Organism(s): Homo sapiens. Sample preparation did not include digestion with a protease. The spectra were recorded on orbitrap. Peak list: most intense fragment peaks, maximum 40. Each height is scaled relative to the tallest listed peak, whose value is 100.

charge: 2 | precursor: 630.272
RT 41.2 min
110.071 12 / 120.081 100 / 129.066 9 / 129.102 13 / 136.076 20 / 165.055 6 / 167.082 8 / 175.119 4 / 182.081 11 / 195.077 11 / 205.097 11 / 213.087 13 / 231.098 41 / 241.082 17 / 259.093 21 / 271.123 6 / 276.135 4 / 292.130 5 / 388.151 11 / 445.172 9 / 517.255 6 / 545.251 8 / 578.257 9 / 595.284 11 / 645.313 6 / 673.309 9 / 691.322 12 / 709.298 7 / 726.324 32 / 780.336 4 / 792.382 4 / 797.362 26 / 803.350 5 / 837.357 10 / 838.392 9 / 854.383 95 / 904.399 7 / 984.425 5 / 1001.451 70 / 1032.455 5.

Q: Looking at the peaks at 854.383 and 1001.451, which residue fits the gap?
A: A gap of 147.068 fits phenylalanine (F), residue mass 147.068.

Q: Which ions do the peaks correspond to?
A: {"imm. F": 120.08, "int GA": 129.07, "imm. Y": 136.08, "y1": 182.08, "int FG": 205.10, "a2": 231.10, "b2-H2O": 241.08, "b2": 259.09, "int FGA": 276.14, "y2-H2O": 292.13, "b3-H2O": 388.15, "b4-H2O": 445.17, "int MREQ": 545.25, "y4-NH3": 578.26, "y4": 595.28, "y5-NH3": 709.30, "y5": 726.32, "y6-NH3": 780.34, "y6": 797.36, "b7-H2O": 803.35, "y7-NH3": 837.36, "y7": 854.38, "y8-NH3": 984.43, "y8": 1001.45}

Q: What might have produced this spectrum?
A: EEFGAMREQY
Confidence in the match: 99%
Competing matches: none

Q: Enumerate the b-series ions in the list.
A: b2.